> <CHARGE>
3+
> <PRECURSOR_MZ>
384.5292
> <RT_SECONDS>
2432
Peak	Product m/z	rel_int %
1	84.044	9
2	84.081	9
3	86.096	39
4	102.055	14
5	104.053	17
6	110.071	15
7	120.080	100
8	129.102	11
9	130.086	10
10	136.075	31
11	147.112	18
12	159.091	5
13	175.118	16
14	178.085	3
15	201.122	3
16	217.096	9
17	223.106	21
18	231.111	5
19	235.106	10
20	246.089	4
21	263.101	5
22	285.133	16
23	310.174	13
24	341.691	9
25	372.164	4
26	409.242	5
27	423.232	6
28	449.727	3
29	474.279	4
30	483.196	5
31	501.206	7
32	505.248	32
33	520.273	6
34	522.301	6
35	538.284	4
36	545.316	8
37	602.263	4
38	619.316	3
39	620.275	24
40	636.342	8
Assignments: 84.04 -> immonium E-H2O | 84.08 -> immonium K-NH3 | 86.10 -> immonium L/I | 102.06 -> immonium E | 110.07 -> immonium H | 120.08 -> immonium F | 129.10 -> y1-H2O | 130.09 -> y1-NH3 | 136.08 -> immonium Y | 147.11 -> y1 | 285.13 -> b2 | 310.17 -> y2 | 372.16 -> b3 | 409.24 -> y3 | 483.20 -> b4-H2O | 501.21 -> b4 | 520.27 -> y4-H2O | 538.28 -> y4
Candidate sequences: {"FHSEIEVYK": "99%"}
Mods: none
Molecular formula: C54H78N12O16
Mass error: -0.1 ppm
Intensity explained: 60%
Cleavages seen: 7 of 8
Precursor neutral mass: 1150.566 Da
Order taken from the database: F1-H2

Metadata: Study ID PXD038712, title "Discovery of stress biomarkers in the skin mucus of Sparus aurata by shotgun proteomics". Sample origin: Sparus aurata. The peptides result from digestion with trypsin. The measurements were made on Q Exactive.